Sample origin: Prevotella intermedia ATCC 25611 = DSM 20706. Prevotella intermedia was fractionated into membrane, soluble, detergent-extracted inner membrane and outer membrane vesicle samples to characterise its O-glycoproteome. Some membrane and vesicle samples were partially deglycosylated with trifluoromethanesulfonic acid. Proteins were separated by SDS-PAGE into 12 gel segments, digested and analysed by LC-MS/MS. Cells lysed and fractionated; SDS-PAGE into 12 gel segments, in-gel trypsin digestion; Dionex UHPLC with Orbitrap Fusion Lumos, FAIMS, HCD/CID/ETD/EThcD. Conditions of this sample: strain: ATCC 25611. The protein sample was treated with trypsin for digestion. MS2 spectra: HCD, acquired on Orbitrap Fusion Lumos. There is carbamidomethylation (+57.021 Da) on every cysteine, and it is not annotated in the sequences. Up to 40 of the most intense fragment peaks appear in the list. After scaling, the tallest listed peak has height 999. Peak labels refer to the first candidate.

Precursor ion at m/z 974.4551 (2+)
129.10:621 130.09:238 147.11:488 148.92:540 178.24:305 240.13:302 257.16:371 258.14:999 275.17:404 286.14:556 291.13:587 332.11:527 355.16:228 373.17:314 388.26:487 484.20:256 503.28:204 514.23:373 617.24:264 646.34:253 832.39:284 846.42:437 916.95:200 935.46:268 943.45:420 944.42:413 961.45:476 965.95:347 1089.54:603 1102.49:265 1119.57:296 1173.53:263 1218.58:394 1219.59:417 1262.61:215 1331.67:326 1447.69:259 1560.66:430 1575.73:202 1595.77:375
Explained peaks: y1 (147.11); y2 (275.17); y3 (388.26); y4 (503.28); y5 (646.34); y7 (846.42); y8 (961.45); y9 (1089.54); y10 (1218.58); y11 (1331.67); y13 (1575.73); y16²⁺ (916.95); b3 (286.14); b4 (373.17); b6 (617.24); b10 (1102.49); b11 (1173.53); b14 (1560.66); y1-H2O (129.10); y1-NH3 (130.09); y2-H2O (257.16); y8-NH3 (944.42); b4-H2O (355.16); b5-H2O (484.20); a3 (258.14); prec-NH3²⁺ (965.95); int(SED) (332.11); y10 13C (1219.59)
Proposed peptide: DGLSEDLEKDAEE[+14.0157]DLQK
How sure: 0.85
Monoisotopic mass: 1946.8957 Da | Mass error: -0.0 ppm | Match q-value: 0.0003 | Order not shown by the fragments: G2-L3, E5-D6